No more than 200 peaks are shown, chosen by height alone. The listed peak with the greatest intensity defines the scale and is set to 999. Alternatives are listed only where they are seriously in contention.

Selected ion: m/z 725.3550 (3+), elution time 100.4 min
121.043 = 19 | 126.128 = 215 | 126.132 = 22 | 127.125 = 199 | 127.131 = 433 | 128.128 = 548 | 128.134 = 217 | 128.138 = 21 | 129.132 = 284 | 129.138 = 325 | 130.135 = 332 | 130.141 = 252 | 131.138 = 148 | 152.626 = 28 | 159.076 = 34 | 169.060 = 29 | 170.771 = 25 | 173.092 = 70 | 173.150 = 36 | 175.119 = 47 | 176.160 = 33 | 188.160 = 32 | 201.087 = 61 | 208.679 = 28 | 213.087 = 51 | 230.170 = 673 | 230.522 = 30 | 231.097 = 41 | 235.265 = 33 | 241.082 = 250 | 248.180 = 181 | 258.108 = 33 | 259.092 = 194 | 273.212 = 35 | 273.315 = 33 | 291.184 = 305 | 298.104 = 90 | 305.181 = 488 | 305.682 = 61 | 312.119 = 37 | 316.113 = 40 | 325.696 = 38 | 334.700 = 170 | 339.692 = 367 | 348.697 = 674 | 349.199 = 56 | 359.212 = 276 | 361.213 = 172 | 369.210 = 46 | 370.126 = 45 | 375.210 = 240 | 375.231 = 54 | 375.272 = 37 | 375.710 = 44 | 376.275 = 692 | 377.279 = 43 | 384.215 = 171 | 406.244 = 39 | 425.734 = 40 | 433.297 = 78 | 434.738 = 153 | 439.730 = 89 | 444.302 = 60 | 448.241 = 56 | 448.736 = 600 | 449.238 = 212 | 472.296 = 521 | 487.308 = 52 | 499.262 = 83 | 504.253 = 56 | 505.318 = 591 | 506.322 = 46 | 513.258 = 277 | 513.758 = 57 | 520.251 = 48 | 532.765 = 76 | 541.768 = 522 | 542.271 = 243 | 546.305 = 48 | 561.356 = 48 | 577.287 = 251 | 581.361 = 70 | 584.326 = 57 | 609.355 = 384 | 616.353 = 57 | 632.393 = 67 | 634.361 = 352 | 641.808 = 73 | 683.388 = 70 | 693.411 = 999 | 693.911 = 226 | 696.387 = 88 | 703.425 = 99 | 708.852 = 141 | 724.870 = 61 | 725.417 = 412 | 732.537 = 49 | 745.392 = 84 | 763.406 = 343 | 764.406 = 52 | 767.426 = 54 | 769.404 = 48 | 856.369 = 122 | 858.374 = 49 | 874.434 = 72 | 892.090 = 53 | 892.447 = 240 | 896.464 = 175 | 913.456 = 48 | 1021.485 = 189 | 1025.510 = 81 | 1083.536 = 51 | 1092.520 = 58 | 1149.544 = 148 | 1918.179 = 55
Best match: [TMT6plex]-ELHSAEEGAEEEEEK[TMT6plex], probability 0.99
PTMs: a TMT 6/10/11-plex tag on the N-terminus and a TMT 6/10/11-plex tag on K15
Calculated mass: 2173.0428 Da
Precursor mass error: +0.2 ppm
Share of listed intensity explained: 74%
Protein match: Dystrobrevin beta (DTNB, O60941)
Protein positions: 605-619
Organism: Homo sapiens
Order not fixed by the main ion series: none
Peaks accounted for: 126.128 tag reporter, 126.132 tag reporter, 127.125 tag reporter, 127.131 tag reporter, 128.128 tag reporter, 128.134 tag reporter, 128.138 tag reporter, 129.132 tag reporter, 129.138 tag reporter, 130.135 tag reporter, 130.141 tag reporter, 131.138 tag reporter, 159.076 int(SA), 173.092 int(AE-28), 201.087 int(AE), 230.170 intact tag, 231.097 int(EE-28), 241.082 int(EE-18), 258.108 int(EGA), 259.092 int(EE), 298.104 int(EEG-18), 305.181 b3^2, 305.682 b3^2+i, 316.113 int(EEG), 339.692 b4-18^2, 348.697 b4^2, 349.199 b4^2+i, 359.212 b1, 375.210 b5-18^2, 375.710 b5-18^2+i, 376.275 y1, 377.279 y1+i, 384.215 b5^2, 439.730 b6-18^2, 444.302 a2, 448.736 b6^2, 449.238 b6^2+i, 472.296 b2, 487.308 y2-18, 504.253 b7-18^2, 505.318 y2, 506.322 y2+i, 513.258 b7^2, 513.758 b7^2+i, 532.765 b8-18^2, 541.768 b8^2, 542.271 b8^2+i, 577.287 b9^2, 581.361 a3, 609.355 b3, 616.353 y3-18, 634.361 y3, 641.808 b10^2, 696.387 b4, 745.392 y4-18, 763.406 y4, 764.406 y4+i, 767.426 b5, 874.434 y5-18, 892.447 y5, 896.464 b6, 1021.485 y6, 1025.510 b7, 1092.520 y7, 1149.544 y8

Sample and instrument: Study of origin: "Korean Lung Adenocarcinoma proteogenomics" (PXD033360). The sample analysed here came from Homo sapiens. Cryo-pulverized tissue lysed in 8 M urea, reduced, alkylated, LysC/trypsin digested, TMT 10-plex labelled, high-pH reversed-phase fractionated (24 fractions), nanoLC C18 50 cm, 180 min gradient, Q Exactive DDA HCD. Conditions of this sample: material: lung tissue; clinical group: never-smoker lung adenocarcinoma without EGFR or ALK alteration; extract: tryptic peptides, high-pH reversed-phase fraction, global proteome; fraction: 20. The proteins underwent trypsin digestion. Precursors were fragmented using HCD; instrument: Q Exactive.